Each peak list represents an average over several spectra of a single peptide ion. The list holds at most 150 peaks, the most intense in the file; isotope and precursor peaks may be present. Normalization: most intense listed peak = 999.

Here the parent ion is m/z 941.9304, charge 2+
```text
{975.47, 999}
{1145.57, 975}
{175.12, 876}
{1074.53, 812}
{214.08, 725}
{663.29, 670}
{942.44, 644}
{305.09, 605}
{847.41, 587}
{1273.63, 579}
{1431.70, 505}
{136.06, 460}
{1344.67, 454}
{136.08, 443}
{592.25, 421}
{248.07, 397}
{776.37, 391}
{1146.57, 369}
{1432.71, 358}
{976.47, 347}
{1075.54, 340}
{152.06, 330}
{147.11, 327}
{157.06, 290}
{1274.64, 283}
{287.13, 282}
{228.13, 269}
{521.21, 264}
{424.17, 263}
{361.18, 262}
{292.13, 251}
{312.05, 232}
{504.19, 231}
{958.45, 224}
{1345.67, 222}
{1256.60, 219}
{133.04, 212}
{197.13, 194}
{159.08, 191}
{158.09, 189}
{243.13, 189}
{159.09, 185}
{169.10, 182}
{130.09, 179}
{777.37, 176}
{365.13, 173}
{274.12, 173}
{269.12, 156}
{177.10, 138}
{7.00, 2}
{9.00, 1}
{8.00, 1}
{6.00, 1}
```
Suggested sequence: SC[+57.0215]GFSAQAVQALAAC[+57.0215]GER
Reliability: 0.99
Mods: carbamidomethylation on C2 and carbamidomethylation on C15 | Formula: C76H123N25O27S2 | Calculated mass: 1881.8462 Da | Intensity explained: 73% | Cleavages seen: 15 of 17 | Taxon: Escherichia coli | Residues whose order the peaks leave open: S1-C2, G16-E17
Matched peaks:
| m/z | ion |
|---|---|
| 133.04 | Imm-C(cam) |
| 158.09 | y1-NH3 |
| 159.08 | internal SA |
| 175.12 | y1 |
| 228.13 | internal VQ |
| 248.07 | b2 |
| 274.12 | internal GFS-H2O |
| 287.13 | y2-NH3 |
| 292.13 | internal GFS |
| 305.09 | b3 |
| 361.18 | y3 |
| 365.13 | internal C[+57.0215]GF |
| 504.19 | y4-NH3 |
| 521.21 | y4 |
| 592.25 | y5 |
| 663.29 | y6 |
| 776.37 | y7 |
| 777.37 | y7 isotope |
| 847.41 | y8 |
| 958.45 | y9-NH3 |
| 975.47 | y9 |
| 976.47 | y9 isotope |
| 1074.53 | y10 |
| 1075.54 | y10 isotope |
| 1145.57 | y11 |
| 1146.57 | y11 isotope |
| 1256.60 | y12-NH3 |
| 1273.63 | y12 |
| 1274.64 | y12 isotope |
| 1344.67 | y13 |
| 1345.67 | y13 isotope |
| 1431.70 | y14 |
| 1432.71 | y14 isotope |

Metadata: The sample comes from Escherichia coli. MS/MS fragmentation: HCD.